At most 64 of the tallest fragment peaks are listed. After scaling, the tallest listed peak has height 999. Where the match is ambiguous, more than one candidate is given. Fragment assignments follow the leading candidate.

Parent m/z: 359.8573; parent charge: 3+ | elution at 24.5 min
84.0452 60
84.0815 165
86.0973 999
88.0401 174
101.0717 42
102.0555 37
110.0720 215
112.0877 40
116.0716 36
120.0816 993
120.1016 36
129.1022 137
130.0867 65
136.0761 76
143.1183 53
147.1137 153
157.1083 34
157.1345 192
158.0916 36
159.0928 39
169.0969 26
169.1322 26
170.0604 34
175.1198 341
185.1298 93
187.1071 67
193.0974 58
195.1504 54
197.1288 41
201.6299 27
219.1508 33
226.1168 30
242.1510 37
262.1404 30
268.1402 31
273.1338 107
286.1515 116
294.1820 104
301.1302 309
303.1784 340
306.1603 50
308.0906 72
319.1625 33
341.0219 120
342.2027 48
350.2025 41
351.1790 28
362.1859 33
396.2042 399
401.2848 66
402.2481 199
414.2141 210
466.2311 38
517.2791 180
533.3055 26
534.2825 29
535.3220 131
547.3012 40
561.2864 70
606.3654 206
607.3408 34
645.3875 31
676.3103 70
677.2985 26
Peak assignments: y1 (175.12) | y2 (303.18) | y3 (402.25) | y3^2 (201.63) | y4 (517.28) | b2 (301.13) | b3 (414.21) | b4 (561.29) | b5 (676.31) | y1-H2O (157.11) | y1-NH3 (158.09) | y2-NH3 (286.15) | b3-H2O (396.20) | a2 (273.13) | Q-NH3 immonium (84.05) | L/I immonium (86.10) | D immonium (88.04) | Q immonium (101.07) | H immonium (110.07) | R-NH3 immonium (112.09) | F immonium (120.08) | Y immonium (136.08)
Peptide matches:
#1 HYLFDVQR	near certain, 99%
PTMs: none; Chemical formula: C50H72N14O13; Theoretical neutral mass: 1076.5403 Da; Matched intensity: 66%; Backbone bonds with an ion: 6 of 7; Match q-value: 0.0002; Protein match: ATP synthase peripheral stalk subunit b, mitochondrial (ATP5PB, P24539)

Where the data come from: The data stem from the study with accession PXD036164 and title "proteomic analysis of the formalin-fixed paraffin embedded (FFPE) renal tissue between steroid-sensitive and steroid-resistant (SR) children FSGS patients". Biological source: Homo sapiens. The sample: material: kidney biopsy, formalin-fixed paraffin-embedded; clinical group: focal segmental glomerulosclerosis (children). Digestion of the proteins employed trypsin. Acquired on Q Exactive HF with HCD.